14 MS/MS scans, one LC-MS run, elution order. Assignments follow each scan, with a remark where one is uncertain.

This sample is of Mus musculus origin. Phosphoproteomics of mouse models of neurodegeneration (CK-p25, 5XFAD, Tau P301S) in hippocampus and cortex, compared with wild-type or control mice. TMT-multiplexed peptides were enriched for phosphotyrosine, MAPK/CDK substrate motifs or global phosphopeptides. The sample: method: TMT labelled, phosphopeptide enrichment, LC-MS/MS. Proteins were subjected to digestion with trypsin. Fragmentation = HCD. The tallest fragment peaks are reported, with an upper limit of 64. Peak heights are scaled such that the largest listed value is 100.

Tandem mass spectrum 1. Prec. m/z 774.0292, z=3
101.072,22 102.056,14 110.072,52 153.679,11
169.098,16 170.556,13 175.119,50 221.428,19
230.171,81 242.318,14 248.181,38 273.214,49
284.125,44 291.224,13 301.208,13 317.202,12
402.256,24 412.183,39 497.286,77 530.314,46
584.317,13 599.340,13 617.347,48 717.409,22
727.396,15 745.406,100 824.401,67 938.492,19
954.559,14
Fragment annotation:
101.072 → imm. Q
102.056 → imm. E
169.098 → PA internal
175.119 → y1
230.171 → intact tag
273.214 → a1
284.125 → PAD internal
301.208 → b1
402.256 → b2
412.183 → QPAD internal
497.286 → y4
530.314 → b3
584.317 → y5
599.340 → b4-H2O
617.347 → b4
717.409 → a5
727.396 → b5-H2O
745.406 → b5
824.401 → y8-H3PO4
Suggested sequence: [+229.1629]-ATQSQPADQELGS[+79.9663]NSPPQR (fair); or [+229.1629]-ATQSQPADQELGSNS[+79.9663]PPQR (speculative)
Too few site-determining ions to place the modification firmly.

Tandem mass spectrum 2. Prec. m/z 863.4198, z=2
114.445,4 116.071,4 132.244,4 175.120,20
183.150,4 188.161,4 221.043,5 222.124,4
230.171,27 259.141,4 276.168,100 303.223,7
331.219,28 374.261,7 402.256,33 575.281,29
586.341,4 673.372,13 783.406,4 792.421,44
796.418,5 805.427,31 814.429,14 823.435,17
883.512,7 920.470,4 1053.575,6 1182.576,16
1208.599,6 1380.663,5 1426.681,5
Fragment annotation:
175.120 → y1
230.171 → intact tag
259.141 → y2-NH3
276.168 → y2
303.223 → a1
331.219 → b1
374.261 → a2
402.256 → b2
575.281 → y5
586.341 → b4
673.372 → b5
814.429 → prec-H3PO4++
883.512 → b7
1053.575 → b9-H3PO4
Suggested sequence: [+229.1629]-TAPSSPLTS[+79.9663]PSDTR (good)
PTMs: a TMT 6/10/11-plex tag on the N-terminus and phosphorylation on S9 | Theoretical neutral mass: 1724.8185 Da | Precursor error: +3.8 ppm | Bonds covered: 8 of 13

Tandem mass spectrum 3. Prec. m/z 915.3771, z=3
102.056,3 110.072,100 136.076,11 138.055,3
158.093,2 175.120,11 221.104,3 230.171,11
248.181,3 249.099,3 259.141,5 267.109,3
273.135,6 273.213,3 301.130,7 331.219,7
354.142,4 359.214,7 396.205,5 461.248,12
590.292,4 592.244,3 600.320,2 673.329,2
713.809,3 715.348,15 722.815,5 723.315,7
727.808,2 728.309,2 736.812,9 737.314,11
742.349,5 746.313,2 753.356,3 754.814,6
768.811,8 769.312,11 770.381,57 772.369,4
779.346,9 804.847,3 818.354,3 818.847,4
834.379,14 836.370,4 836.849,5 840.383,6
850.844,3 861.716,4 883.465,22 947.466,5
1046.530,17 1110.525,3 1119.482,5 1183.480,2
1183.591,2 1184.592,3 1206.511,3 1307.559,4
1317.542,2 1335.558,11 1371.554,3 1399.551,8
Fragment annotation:
102.056 → imm. E
110.072 → imm. H
136.076 → imm. Y
158.093 → y1-NH3
175.120 → y1
230.171 → intact tag
249.099 → EH-H2O internal
259.141 → y2-NH3
267.109 → EH internal
273.135 → HY-CO internal
301.130 → HY internal
331.219 → a1
354.142 → SEH internal
359.214 → b1
461.248 → y4
590.292 → y5
600.320 → b4-CH4SO
673.329 → y6-CH4SO
715.348 → b5-CH4SO
768.811 → b12-H3PO4++
769.312 → b12-H3PO4++ M+1
770.381 → y7-CH4SO
772.369 → b6-CH4SO
779.346 → b5
818.354 → b6-H2O
834.379 → y7
836.370 → b6
883.465 → y8-CH4SO
947.466 → y8
1046.530 → y9-CH4SO
1110.525 → y9
1183.480 → b9-H3PO4
1183.591 → y10-CH4SO
1184.592 → y10-CH4SO M+1
1399.551 → b11-H3PO4
Suggested sequence: [+229.1629]-EM[+15.9949]GTDGYS[+79.9663]DSEHYLPM[+15.9949]EGQTR (good); or [+229.1629]-EM[+15.9949]GTDGYSDS[+79.9663]EHYLPM[+15.9949]EGQTR (speculative)
Too few site-determining ions to place the modification firmly.
PTMs: a TMT 6/10/11-plex tag on the N-terminus, oxidation on M2, phosphorylation on S8 and oxidation on M16 | Theoretical neutral mass: 2743.0982 Da | Precursor error: +4.1 ppm | Bonds covered: 9 of 20 | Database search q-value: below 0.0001

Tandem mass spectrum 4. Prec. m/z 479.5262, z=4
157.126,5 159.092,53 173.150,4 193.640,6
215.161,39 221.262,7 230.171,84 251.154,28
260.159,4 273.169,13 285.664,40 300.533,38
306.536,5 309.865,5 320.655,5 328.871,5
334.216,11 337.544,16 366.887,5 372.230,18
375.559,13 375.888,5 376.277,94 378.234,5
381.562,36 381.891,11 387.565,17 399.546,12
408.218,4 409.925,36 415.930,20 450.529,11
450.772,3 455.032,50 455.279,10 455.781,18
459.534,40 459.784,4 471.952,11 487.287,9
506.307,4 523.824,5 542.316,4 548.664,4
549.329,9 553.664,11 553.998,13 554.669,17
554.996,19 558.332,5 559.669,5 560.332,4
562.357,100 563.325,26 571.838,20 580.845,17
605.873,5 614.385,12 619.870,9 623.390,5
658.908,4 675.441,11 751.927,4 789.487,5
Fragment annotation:
159.092 → imm. W
193.640 → b1++
230.171 → intact tag
251.154 → b2++
273.169 → y2-NH3++
285.664 → b3-H3PO4++
376.277 → y1
455.032 → prec-H3PO4++++
455.279 → prec-H3PO4++++ M+1
562.357 → y2
571.838 → b6-H3PO4++
658.908 → y7-H3PO4++
675.441 → y3
789.487 → y4
Suggested sequence: [+229.1629]-RDS[+79.9663]K[+229.1629]TNIWK[+229.1629] (good); or [+229.1629]-RDSK[+229.1629]T[+79.9663]NIWK[+229.1629] (speculative)
Too few site-determining ions to place the modification firmly.
PTMs: a TMT 6/10/11-plex tag on the N-terminus, phosphorylation on S3, a TMT 6/10/11-plex tag on K4 and a TMT 6/10/11-plex tag on K9 | Theoretical neutral mass: 1914.0697 Da | Precursor error: +3.1 ppm | Bonds covered: 6 of 8

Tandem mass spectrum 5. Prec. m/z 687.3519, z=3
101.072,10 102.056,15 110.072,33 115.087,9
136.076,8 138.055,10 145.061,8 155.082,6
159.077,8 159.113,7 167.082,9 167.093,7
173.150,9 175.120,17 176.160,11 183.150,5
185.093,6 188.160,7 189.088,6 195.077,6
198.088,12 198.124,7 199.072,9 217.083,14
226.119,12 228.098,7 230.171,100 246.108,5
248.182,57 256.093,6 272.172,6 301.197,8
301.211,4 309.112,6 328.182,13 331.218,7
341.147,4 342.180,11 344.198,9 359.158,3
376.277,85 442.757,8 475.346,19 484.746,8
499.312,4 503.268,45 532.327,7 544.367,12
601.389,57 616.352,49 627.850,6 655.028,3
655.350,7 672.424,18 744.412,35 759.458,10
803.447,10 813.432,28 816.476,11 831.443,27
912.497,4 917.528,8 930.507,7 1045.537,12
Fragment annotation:
145.061 → GS internal
159.077 → TG internal
189.088 → DT-CO internal
199.072 → DT-H2O internal
217.083 → DT internal
228.098 → TGS-H2O internal
230.171 → intact tag
246.108 → TGS internal
301.197 → y4-H3PO4++
301.211 → b1
359.158 → GSVD internal
376.277 → y1
475.346 → y2
503.268 → b3
544.367 → y3-H3PO4
601.389 → y4-H3PO4
616.352 → b4
672.424 → y5-H3PO4
744.412 → b6
759.458 → y6-H3PO4
803.447 → a7
813.432 → b7-H2O
816.476 → y7-H3PO4
831.443 → b7
912.497 → b8-H2O
917.528 → y8-H3PO4
930.507 → b8
1045.537 → b9
Suggested sequence: [+229.1629]-ASDLAGSVDTGSAGS[+79.9663]VK[+229.1629] (firm)
PTMs: a TMT 6/10/11-plex tag on the N-terminus, phosphorylation on S15 and a TMT 6/10/11-plex tag on K17 | Theoretical neutral mass: 2059.0240 Da | Precursor error: +4.8 ppm | Bonds covered: 9 of 16

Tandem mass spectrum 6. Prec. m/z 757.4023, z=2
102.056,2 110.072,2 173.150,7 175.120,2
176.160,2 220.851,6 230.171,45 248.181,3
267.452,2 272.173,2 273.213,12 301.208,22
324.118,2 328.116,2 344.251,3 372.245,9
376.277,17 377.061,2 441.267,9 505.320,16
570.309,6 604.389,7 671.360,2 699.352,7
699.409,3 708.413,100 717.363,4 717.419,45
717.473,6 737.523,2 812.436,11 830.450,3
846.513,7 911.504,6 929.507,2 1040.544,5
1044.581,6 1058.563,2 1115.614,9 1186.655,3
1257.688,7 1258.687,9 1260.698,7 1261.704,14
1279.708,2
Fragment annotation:
102.056 → imm. E
230.171 → intact tag
273.213 → a1
301.208 → b1
344.251 → a2
372.245 → b2
376.277 → y1
441.267 → b3-H3PO4
505.320 → y2
570.309 → b4-H3PO4
604.389 → y3
699.352 → b5-H3PO4
708.413 → prec-H3PO4++
717.473 → y4
812.436 → b6-H3PO4
846.513 → y5
911.504 → b7-H3PO4
1040.544 → b8-H3PO4
1044.581 → y7-H3PO4
1115.614 → y8-H3PO4
Suggested sequence: [+229.1629]-AAS[+79.9663]EELVEK[+229.1629] (firm)
PTMs: a TMT 6/10/11-plex tag on the N-terminus, phosphorylation on S3 and a TMT 6/10/11-plex tag on K9 | Theoretical neutral mass: 1512.7842 Da | Precursor error: +3.8 ppm | Bonds covered: 7 of 8 | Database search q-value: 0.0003

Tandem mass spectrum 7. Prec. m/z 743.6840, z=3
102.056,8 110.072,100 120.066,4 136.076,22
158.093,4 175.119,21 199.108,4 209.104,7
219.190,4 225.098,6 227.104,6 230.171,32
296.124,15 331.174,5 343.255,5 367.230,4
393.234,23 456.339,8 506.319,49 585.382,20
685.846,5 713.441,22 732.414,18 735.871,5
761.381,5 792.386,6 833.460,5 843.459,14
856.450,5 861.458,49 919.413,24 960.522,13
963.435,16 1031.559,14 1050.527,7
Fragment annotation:
102.056 → imm. E
110.072 → imm. H
136.076 → imm. Y
158.093 → y1-NH3
175.119 → y1
199.108 → PE-CO internal
209.104 → AH internal
225.098 → HS internal
227.104 → PE internal
230.171 → intact tag
331.174 → y3-H3PO4
393.234 → b1
506.319 → b2
685.846 → b10++
732.414 → b4
761.381 → y7-H3PO4
833.460 → a5
861.458 → b5
960.522 → b6
963.435 → y9-H3PO4
1031.559 → b7
Suggested sequence: [+229.1629]-YLPEEVAHSDISETSS[+79.9663]R (tentative); or [+229.1629]-YLPEEVAHSDISETS[+79.9663]SR (speculative); or [+229.1629]-YLPEEVAHSDIS[+79.9663]ETSSR (speculative); or [+229.1629]-YLPEEVAHSDISET[+79.9663]SSR (speculative)
Too few site-determining ions to place the modification firmly.

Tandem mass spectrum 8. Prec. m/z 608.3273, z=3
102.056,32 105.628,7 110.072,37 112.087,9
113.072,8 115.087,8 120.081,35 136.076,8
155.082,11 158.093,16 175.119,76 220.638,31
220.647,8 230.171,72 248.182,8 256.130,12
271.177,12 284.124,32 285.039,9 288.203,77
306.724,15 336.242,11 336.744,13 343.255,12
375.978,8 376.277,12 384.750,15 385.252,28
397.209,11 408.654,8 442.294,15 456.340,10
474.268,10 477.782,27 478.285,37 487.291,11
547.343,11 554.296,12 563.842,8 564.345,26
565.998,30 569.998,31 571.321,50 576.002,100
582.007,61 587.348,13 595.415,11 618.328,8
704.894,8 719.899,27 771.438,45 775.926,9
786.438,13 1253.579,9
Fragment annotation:
102.056 → imm. E
112.087 → imm. R-NH3
158.093 → y1-NH3
175.119 → y1
230.171 → intact tag
271.177 → y2-NH3
284.124 → PGE internal
288.203 → y2
306.724 → b3++
343.255 → b1
384.750 → b5-H3PO4++
397.209 → LPGE internal
456.340 → b2
474.268 → y4
477.782 → b7-H3PO4++
554.296 → y5-NH3
571.321 → y5
595.415 → b3-NH3
771.438 → y7
Suggested sequence: [+229.1629]-LLRSS[+79.9663]ADSLPGELR (fair); or [+229.1629]-LLRS[+79.9663]SADSLPGELR (speculative)
Too few site-determining ions to place the modification firmly.

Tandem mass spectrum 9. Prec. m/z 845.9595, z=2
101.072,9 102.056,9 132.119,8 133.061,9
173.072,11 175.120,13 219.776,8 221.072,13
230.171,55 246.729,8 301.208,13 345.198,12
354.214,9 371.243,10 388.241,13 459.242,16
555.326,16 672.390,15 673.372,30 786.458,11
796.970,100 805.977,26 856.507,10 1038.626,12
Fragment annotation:
175.120 → y1
230.171 → intact tag
301.208 → b1
354.214 → y3-NH3
371.243 → y3
388.241 → b2
555.326 → y5
672.390 → b5
796.970 → prec-H3PO4++
856.507 → b7
1038.626 → b9-H3PO4
Suggested sequence: [+229.1629]-ASIGNIALS[+79.9663]PSPVR (firm)
PTMs: a TMT 6/10/11-plex tag on the N-terminus and phosphorylation on S9 | Theoretical neutral mass: 1689.9018 Da | Precursor error: +1.6 ppm | Bonds covered: 7 of 13 | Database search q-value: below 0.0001

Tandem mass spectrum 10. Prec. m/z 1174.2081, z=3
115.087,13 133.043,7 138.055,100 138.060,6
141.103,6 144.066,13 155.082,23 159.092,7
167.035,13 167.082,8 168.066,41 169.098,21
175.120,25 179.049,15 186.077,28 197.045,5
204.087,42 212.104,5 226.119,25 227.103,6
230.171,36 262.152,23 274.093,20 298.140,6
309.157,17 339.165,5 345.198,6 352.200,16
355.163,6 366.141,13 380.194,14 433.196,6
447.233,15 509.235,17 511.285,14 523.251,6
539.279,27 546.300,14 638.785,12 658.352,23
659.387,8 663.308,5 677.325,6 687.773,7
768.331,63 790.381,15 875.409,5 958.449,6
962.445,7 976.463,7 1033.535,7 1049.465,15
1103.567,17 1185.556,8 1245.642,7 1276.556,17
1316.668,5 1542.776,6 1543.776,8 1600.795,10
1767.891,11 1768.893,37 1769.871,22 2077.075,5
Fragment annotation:
133.043 → imm. C(cam)
175.120 → y1
212.104 → GPG internal
226.119 → PGA internal
230.171 → intact tag
298.140 → PEA internal
309.157 → PGPG internal
345.198 → b1
355.163 → AGPE internal
380.194 → PGPGA internal
433.196 → b6-H3PO4++
447.233 → y4
509.235 → PPAAGD internal
511.285 → a3
523.251 → PAGPEA internal
539.279 → b3
546.300 → y5
638.785 → b11-H3PO4++
659.387 → y6
687.773 → b11++
768.331 → b5-H3PO4
962.445 → b7-H3PO4
1103.567 → y10
1245.642 → y12
1276.556 → b11-H3PO4
1316.668 → y13
1542.776 → y15
1543.776 → y15 M+1
1767.891 → y18
Suggested sequence: [+229.1629]-DGHC[+57.0215]S[+79.9663]PPAAGDPGPGAPAGPEAAAAC[+57.0215]NVIVNGTR (good)
PTMs: a TMT 6/10/11-plex tag on the N-terminus, carbamidomethylation on C4, phosphorylation on S5 and carbamidomethylation on C26 | Theoretical neutral mass: 3519.5864 Da | Precursor error: +4.6 ppm | Bonds covered: 12 of 33 | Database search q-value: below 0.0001

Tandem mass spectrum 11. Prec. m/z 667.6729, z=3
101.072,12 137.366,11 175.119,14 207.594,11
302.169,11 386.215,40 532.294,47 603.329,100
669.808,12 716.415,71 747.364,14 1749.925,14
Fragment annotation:
101.072 → imm. Q
175.119 → y1
386.215 → y3
532.294 → b3
603.329 → b4
716.415 → b5
Suggested sequence: [+229.1629]-SSQALLSQLYQS[+79.9663]PNR (fair); or [+229.1629]-SSQALLSQLY[+79.9663]QSPNR (speculative); or [+229.1629]-SSQALLS[+79.9663]QLYQSPNR (speculative)
Too few site-determining ions to place the modification firmly.

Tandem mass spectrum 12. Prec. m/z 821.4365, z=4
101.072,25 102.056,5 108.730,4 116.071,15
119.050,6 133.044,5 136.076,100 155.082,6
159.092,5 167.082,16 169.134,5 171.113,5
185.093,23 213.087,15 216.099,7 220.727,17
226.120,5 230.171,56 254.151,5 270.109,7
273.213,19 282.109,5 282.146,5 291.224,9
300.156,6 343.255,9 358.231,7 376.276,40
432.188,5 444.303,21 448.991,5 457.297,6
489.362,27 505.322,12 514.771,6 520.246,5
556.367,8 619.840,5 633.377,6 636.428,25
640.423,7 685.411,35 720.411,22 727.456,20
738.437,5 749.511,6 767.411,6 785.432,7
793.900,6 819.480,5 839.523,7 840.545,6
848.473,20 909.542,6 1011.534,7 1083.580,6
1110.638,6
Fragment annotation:
101.072 → imm. Q
102.056 → imm. E
133.044 → imm. C(cam)
230.171 → intact tag
343.255 → b1
376.276 → y1
444.303 → b2
505.322 → y2
633.377 → y3
640.423 → b4
720.411 → y4
727.456 → b5
819.480 → y5
839.523 → b12-H3PO4++
840.545 → b6
1110.638 → b9-H3PO4
Suggested sequence: [+229.1629]-LTPVSLSNS[+79.9663]PIK[+229.1629]GVDC[+57.0215]QEVSQEK[+229.1629] (fair); or [+229.1629]-LTPVSLS[+79.9663]NSPIK[+229.1629]GVDC[+57.0215]QEVSQEK[+229.1629] (speculative)
Too few site-determining ions to place the modification firmly.

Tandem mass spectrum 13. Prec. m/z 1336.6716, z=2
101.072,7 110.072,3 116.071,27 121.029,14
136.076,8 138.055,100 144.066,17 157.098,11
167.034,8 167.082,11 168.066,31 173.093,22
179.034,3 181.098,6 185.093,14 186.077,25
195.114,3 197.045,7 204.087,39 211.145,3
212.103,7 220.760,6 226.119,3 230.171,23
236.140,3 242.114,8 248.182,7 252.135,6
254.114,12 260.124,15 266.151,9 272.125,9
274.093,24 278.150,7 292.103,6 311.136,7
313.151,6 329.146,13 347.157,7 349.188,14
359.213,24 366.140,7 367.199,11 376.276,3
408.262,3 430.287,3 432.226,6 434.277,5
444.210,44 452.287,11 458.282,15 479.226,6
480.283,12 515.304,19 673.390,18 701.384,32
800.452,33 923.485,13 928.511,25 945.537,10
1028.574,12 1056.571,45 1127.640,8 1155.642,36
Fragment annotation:
101.072 → imm. Q
116.071 → y1
157.098 → VG internal
167.082 → PS-H2O internal
173.093 → y2
185.093 → PS internal
195.114 → PP internal
211.145 → LP internal
212.103 → PN internal
230.171 → intact tag
242.114 → y3-H2O
254.114 → PSS-H2O internal
260.124 → y3
266.151 → PPA internal
272.125 → PSS internal
313.151 → PNT internal
329.146 → y4-H2O
347.157 → y4
359.213 → b1
367.199 → PPAT internal
430.287 → a2
444.210 → y5
458.282 → b2
480.283 → PPATL internal
515.304 → b3
673.390 → a4
701.384 → b4
800.452 → b5
923.485 → y10
928.511 → b6
1028.574 → a7
1056.571 → b7
1127.640 → a8
1155.642 → b8
Suggested sequence: [+229.1629]-EVGWVQQVPNTTT[+79.9663]PPATLPSSGP (fair); or [+229.1629]-EVGWVQQVPNT[+79.9663]TTPPATLPSSGP (speculative); or [+229.1629]-EVGWVQQVPNTT[+79.9663]TPPATLPSSGP (speculative)
Too few site-determining ions to place the modification firmly.

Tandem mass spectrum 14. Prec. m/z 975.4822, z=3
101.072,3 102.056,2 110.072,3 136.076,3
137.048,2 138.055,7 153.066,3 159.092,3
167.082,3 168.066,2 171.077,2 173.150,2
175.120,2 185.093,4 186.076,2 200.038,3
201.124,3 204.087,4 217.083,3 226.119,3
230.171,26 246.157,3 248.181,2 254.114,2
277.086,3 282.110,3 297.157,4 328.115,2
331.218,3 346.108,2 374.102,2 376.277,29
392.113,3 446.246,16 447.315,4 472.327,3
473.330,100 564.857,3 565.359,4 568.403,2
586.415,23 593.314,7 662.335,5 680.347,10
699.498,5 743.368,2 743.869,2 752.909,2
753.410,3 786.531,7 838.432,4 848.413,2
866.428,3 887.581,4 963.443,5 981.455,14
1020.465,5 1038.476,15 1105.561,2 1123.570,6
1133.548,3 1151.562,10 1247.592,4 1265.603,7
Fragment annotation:
102.056 → imm. E
159.092 → imm. W
201.124 → SI internal
217.083 → DT internal
230.171 → intact tag
277.086 → M[+15.9949]E internal
331.218 → b1
374.102 → M[+15.9949]ED-H2O internal
376.277 → y1
392.113 → M[+15.9949]ED internal
446.246 → b2
473.330 → y2
568.403 → y3-H2O
586.415 → y3
593.314 → b3
662.335 → b4-H2O
680.347 → b4
699.498 → y4
786.531 → y5
838.432 → a5
848.413 → b5-H2O
866.428 → b5
887.581 → y6
963.443 → b6-H2O
981.455 → b6
1020.465 → b7-H2O
1038.476 → b7
1123.570 → a8
1133.548 → b8-H2O
1151.562 → b8
1247.592 → b9-H2O
1265.603 → b9
Suggested sequence: [+229.1629]-TDFSWDGINLS[+79.9663]M[+15.9949]EDTTSILPK[+229.1629] (fair); or [+229.1629]-TDFSWDGINLSM[+15.9949]EDT[+79.9663]TSILPK[+229.1629] (speculative)
Too few site-determining ions to place the modification firmly.